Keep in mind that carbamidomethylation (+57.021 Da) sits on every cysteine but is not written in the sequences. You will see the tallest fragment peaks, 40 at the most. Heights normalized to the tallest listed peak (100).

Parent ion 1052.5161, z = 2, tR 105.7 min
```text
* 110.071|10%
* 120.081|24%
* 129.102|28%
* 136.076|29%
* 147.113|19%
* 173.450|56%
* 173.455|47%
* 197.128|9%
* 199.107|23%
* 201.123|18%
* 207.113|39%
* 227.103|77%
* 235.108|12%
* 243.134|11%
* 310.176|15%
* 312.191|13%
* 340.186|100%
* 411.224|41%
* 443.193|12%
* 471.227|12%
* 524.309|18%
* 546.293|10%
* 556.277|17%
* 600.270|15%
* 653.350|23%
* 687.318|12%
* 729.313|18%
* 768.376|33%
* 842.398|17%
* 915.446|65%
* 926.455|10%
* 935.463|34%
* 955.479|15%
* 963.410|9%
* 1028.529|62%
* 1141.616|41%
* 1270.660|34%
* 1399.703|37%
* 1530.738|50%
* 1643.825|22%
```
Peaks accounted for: 147.113: y1+ +K; 310.176: y2+ +Y; 411.224: y3+ +T; 524.309: y4+ +I; 653.350: y5+ +E; 768.376: y6+ +D; 915.446: y7+ +F; 1028.529: y8+ +L; 1141.616: y9+ +L; 1270.660: y10+ +E; 1399.703: y11+ +E; 1530.738: y12+ +M; 1643.825: y13+ +L; 935.463: y15++ +PE; 235.108: b2+ +SF; 963.410: b8+; 129.102: y1-H2O+; 926.455: y15-H2O++; 443.193: b4-H2O+; 556.277: b5-H2O+; 687.318: b6-H2O+; 207.113: a2+; 199.107: int. PE-CO; 227.103: int. PE; 243.134: int. EL; 340.186: int. PEL; 471.227: int. PELM; 600.270: int. PELME; 729.313: int. PELMEE; 120.081: Imm-F; 136.076: Imm-Y
Peptide: SFPELMEELLFDEITYK 0.99
Elemental formula: C98H146N18O31S
Precursor error: +2.6 ppm
From protein: Lipoprotein (SMUL_0020, A0AA86AKR9)
Location: 201-217

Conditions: The study covers Sulfurospirillum multivorans and Sulfurospirillum cavolei NBRC 109482. The enzyme used for digestion was trypsin. Data were collected with HCD fragmentation on Orbitrap Fusion.